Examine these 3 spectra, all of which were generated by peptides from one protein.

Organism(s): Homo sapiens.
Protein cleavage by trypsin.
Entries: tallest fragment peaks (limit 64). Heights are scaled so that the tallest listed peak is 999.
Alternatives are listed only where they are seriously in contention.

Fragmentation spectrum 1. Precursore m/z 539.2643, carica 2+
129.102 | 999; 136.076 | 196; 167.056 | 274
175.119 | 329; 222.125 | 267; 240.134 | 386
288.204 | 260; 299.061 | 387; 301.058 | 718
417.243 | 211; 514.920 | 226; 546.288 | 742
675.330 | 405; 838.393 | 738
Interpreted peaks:
175.119  y1
288.204  y2
417.243  y3
546.288  y4
675.330  y5
838.393  y6
240.134  b2
222.125  b2-H2O
136.076  immonium Y
Match: [Gln->pyro-Glu]-QKYEEEIR (0.99)

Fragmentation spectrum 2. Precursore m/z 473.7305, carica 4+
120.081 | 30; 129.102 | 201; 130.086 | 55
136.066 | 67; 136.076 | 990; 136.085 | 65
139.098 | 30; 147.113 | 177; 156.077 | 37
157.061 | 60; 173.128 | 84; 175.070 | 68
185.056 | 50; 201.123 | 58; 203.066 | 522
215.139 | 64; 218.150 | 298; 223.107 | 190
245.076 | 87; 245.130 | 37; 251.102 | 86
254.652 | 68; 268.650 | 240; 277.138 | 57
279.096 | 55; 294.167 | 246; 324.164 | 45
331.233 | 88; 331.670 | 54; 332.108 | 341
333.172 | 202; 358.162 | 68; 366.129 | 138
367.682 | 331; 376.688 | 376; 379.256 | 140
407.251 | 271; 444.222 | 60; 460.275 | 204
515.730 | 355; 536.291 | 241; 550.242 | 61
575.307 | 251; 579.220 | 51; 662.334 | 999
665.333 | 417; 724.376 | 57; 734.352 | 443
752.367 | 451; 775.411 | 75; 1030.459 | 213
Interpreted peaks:
147.113  y1
218.150  y2
331.233  y3
460.275  y4
575.307  y5
662.334  y6
331.670  y6++
775.411  y7
294.167  b2
407.251  b3
536.291  b4
268.650  b4++
665.333  b5
333.172  b5++
752.367  b6
376.688  b6++
1030.459  b8
515.730  b8++
129.102  y1-H2O
130.086  y1-NH3
201.123  y2-NH3
277.138  b2-NH3
324.164  b5-H2O++
734.352  b6-H2O
367.682  b6-H2O++
550.242  b9-H2O++
379.256  a3
724.376  a6
175.070  internal-DS-CO
185.056  internal-DS-H2O
203.066  internal-DS
223.107  internal-SY-CO
245.076  internal-DE
251.102  internal-SY
279.096  internal-YD
332.108  internal-SDE
358.162  internal-DEL
366.129  internal-SYD
136.076  immonium Y
Match: RHLEESYDSLSDELAK (0.99)

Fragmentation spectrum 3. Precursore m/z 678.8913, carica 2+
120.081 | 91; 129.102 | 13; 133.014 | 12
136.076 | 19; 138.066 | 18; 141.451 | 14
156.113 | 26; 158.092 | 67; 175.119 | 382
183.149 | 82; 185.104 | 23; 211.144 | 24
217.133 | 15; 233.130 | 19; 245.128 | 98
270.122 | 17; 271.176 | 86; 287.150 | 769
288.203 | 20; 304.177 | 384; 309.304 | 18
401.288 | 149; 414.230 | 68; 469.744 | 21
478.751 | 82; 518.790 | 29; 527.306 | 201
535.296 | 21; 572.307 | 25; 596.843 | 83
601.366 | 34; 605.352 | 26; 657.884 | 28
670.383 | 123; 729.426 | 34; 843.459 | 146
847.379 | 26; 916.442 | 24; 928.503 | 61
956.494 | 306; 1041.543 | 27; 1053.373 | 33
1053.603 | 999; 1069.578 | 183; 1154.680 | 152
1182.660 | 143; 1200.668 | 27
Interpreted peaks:
175.119  y1
288.203  y2
401.288  y3
601.366  y5
729.426  y6
843.459  y7
1053.603  y9
527.306  y9++
605.352  y10++
304.177  b2
414.230  b7++
956.494  b8
478.751  b8++
1069.578  b9
535.296  b9++
1182.660  b10
158.092  y1-NH3
271.176  y2-NH3
518.790  y9-NH3++
596.843  y10-NH3++
287.150  b2-NH3
469.744  b8-H2O++
928.503  a8
670.383  prec-NH3++
183.149  internal-PL-CO
211.144  internal-PL
120.081  immonium F
Match: FRPLNQAEILR (0.99)

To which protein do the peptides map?
Kinesin heavy chain isoform 5A (KIF5A, Q12840).

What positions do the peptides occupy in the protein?
FRPLNQAEILR (16-26), QKYEEEIR (415-422), RHLEESYDSLSDELAK (655-670).

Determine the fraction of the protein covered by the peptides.
covered=35; length=1032 residues; coverage=3%